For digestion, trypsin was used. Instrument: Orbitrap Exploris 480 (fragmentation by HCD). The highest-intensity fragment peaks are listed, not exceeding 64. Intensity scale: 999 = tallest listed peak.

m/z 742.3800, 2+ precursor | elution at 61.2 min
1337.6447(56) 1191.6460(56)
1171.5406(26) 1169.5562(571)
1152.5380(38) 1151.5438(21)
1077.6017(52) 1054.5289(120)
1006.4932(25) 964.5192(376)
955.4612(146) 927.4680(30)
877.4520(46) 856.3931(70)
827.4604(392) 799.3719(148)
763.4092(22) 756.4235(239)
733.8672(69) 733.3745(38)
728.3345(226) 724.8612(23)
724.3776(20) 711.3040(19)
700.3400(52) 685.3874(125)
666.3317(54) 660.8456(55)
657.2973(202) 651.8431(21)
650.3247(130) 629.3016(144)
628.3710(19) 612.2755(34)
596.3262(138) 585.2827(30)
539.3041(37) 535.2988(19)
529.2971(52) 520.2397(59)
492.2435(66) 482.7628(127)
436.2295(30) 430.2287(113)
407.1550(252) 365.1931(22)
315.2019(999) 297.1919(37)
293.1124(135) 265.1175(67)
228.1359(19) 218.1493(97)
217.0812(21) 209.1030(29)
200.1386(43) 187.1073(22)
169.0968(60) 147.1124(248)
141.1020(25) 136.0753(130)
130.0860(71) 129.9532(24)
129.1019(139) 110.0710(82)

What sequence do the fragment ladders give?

The neutral mass of the precursor (m/z 742.3800, 2+) is 1482.745 Da.

y series, C-terminal residue first, counted from water plus a proton (19.018):
y1 147.1124: +128.0946 = K
y2 218.1493: +71.0369 = A
y3 315.2019: +97.0526 = P
y4 430.2287: +115.0268 = D
y5 529.2971: +99.0684 = V
y6 628.3710: +99.0739 = V
y7 685.3874: +57.0164 = G
y8 756.4235: +71.0361 = A
y9 827.4604: +71.0369 = A
y10 964.5192: +137.0588 = H
y11 1077.6017: +113.0825 = L/I
y12 1191.6460: +114.0443 = N
What is left from the last y ion to MH+: 292.11 = a gap (could be E + Y, in either order)

b fragments, read from the N-terminus, starting with one proton (1.007):
b2 293.1124: +292.1051 = a gap (could be E + Y, in either order)
b3 407.1550: +114.0426 = N
b4 520.2397: +113.0847 = L/I
b5 657.2973: +137.0576 = H
b6 728.3345: +71.0372 = A
b7 799.3719: +71.0374 = A
b8 856.3931: +57.0212 = G
b9 955.4612: +99.0681 = V
b10 1054.5289: +99.0677 = V
b11 1169.5562: +115.0273 = D
b13 1337.6447: +168.0885 = a gap (could be A + P, in either order)
Difference between MH+ less water and the last b ion: 128.10 = K

Combined: <gap 292.1051>NLHAAGVVDPAK. These steps give only the mass of each gap. L = Leu or Ile.

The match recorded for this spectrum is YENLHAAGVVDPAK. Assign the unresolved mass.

Gap 292.1051 -> YE (292.106)
Whole peptide: calculated 1482.747 Da, measured 1482.745.

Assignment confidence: firm
Assignments: 147.1124 = y1; 218.1493 = y2; 315.2019 = y3; 430.2287 = y4; 529.2971 = y5; 628.3710 = y6; 685.3874 = y7; 756.4235 = y8; 827.4604 = y9; 964.5192 = y10; 482.7628 = y10++; 1077.6017 = y11; 539.3041 = y11++; 1191.6460 = y12; 596.3262 = y12++; 660.8456 = y13++; 293.1124 = b2; 407.1550 = b3; 520.2397 = b4; 657.2973 = b5; 728.3345 = b6; 799.3719 = b7; 856.3931 = b8; 955.4612 = b9; 1054.5289 = b10; 1169.5562 = b11; 585.2827 = b11++; 1337.6447 = b13; 129.1019 = y1-H2O; 130.0860 = y1-NH3; 200.1386 = y2-H2O; 297.1919 = y3-H2O; 651.8431 = y13-H2O++; 711.3040 = b6-NH3; 1151.5438 = b11-H2O; 1152.5380 = b11-NH3; 265.1175 = a2; 492.2435 = a4; 629.3016 = a5; 700.3400 = a6; 927.4680 = a9; 733.3745 = precursor-H2O++; 733.8672 = precursor-NH3++; 141.1020 = int(PA-CO); 169.0968 = int(PA); 209.1030 = int(HA); 228.1359 = int(NL); 365.1931 = int(NLH); 436.2295 = int(NLHA); 110.0710 = Imm-H; 136.0753 = Imm-Y